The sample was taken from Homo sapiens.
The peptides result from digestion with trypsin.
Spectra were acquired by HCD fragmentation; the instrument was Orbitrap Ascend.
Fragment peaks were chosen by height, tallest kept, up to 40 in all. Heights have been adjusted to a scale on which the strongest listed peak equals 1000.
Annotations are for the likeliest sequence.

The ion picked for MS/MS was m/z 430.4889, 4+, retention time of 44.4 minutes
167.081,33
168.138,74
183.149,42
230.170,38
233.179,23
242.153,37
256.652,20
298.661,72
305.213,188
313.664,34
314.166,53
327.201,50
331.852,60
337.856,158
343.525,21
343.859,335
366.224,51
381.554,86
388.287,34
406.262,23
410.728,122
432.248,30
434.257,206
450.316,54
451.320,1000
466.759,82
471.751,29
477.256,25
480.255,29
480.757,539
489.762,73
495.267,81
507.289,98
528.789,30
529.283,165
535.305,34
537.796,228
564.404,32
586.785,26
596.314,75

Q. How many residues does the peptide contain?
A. Number of residues: 9.

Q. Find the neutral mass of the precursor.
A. Neutral mass: 1717.926 Da; formula: (m/z − 1.00728) × 4.

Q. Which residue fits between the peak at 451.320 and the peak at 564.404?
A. The residue mass of leucine or isoleucine (L/I) is 113.084, which matches the gap of 113.084.

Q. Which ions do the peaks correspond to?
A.
- y1, 451.320
- y2, 564.404
- b1, 434.257
- b2, 535.305
- b4^2, 410.728
- b6-H3PO4^2, 480.757
- b7-H3PO4^2, 529.283
- a1, 406.262
- cleaved tag, 305.213

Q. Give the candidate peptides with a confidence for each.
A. (tmtpro)-ETERAS(ph)PIK(tmtpro) (0.99)

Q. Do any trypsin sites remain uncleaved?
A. Cleavage was missed after R4, for a total of 1.

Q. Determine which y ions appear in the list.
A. y1 and y2.